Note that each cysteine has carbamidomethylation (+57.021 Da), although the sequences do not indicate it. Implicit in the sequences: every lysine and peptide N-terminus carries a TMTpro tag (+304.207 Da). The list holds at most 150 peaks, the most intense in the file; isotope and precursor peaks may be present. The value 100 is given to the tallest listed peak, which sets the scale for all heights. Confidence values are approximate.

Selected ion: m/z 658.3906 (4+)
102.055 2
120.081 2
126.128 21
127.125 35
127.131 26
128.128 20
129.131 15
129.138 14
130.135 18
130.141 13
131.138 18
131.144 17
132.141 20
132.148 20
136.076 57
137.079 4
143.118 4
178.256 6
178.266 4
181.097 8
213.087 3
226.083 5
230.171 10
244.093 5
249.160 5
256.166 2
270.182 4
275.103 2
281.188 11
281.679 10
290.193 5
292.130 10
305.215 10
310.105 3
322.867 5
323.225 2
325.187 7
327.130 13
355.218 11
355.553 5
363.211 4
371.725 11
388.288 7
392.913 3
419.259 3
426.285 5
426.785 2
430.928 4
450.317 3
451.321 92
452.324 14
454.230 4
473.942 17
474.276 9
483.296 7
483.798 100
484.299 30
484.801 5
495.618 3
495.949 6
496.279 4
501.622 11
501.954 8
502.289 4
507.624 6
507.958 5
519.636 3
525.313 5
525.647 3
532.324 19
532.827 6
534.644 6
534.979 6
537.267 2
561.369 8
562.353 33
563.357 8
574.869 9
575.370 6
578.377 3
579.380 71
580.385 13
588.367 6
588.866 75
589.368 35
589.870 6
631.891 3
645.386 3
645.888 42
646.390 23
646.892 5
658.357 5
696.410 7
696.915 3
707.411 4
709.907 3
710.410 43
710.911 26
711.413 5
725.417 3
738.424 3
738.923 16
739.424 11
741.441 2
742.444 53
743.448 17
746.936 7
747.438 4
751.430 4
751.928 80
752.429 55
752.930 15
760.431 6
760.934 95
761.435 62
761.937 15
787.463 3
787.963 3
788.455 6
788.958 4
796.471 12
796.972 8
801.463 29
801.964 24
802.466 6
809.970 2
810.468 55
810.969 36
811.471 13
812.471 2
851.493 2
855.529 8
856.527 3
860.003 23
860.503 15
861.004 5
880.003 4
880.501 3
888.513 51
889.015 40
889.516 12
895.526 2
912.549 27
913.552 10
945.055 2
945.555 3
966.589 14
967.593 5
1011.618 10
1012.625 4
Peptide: NKDPLNETVVGLYQK [0.99]
Theoretical neutral mass: 2629.5261 Da | Precursor mass error: +2.7 ppm | Explained intensity: 84% | Bonds covered: 14 of 14 | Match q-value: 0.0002 | Measured neutral mass: 2629.533 Da
Fragment assignments: imm. E 102.055, tag reporter 126.128, tag reporter 127.125, tag reporter 127.131, tag reporter 128.128, tag reporter 129.131, tag reporter 129.138, tag reporter 130.135, tag reporter 130.141, tag reporter 131.138, tag reporter 131.144, tag reporter 132.141, tag reporter 132.148, imm. Y 136.076, imm. Y M+1 137.079, int DP 213.087, int NE-18 226.083, int NE 244.093, int VVG 256.166, int VGL 270.182, y2-17^2 281.679, y2^2 290.193, int YQ 292.130, tag ion 305.215, int PLN 325.187, y3-17^2 363.211, y3^2 371.725, b1 419.259, b2^2 426.285, b2^2 M+1 426.785, y1 451.321, y1 M+1 452.324, int PLNE 454.230, b3^2 483.798, b3^2 M+1 484.299, b3^2 M+2 484.801, b4^2 532.324, b4^2 M+1 532.827, y2-18 561.369, y2-17 562.353, y2-17 M+1 563.357, y2 579.380, y2 M+1 580.385, b5^2 588.866, b5^2 M+1 589.368, b5^2 M+2 589.870, int KDP 645.386, b6^2 645.888, b6^2 M+1 646.390, b6^2 M+2 646.892, b7^2 710.410, b7^2 M+1 710.911, b7^2 M+2 711.413, y3-17 725.417, y3 742.444, y3 M+1 743.448, b8-18^2 751.928, b8-18^2 M+1 752.429, b8-18^2 M+2 752.930, b8^2 760.934, b8^2 M+1 761.435, b8^2 M+2 761.937, b9-18^2 801.463, b9-18^2 M+1 801.964, b9-18^2 M+2 802.466, b9^2 810.468, b9^2 M+1 810.969, b9^2 M+2 811.471, b10-17^2 851.493, y4 855.529, y4 M+1 856.527, b10^2 860.003, b10^2 M+1 860.503, b10^2 M+2 861.004, b11-17^2 880.003, b11-17^2 M+1 880.501, b11^2 888.513, b11^2 M+1 889.015, b11^2 M+2 889.516, y5-17 895.526, y5 912.549, y5 M+1 913.552, b12^2 945.055, b12^2 M+1 945.555, b3 966.589, b3 M+1 967.593, y6 1011.618, y6 M+1 1012.625

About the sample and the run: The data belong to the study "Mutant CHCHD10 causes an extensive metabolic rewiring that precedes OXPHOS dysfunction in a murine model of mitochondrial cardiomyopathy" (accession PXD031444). The sample material stems from Mus musculus. Recorded for this sample: material: heart. Enzyme: trypsin. Spectra were acquired by HCD fragmentation; the instrument was Orbitrap Fusion Lumos.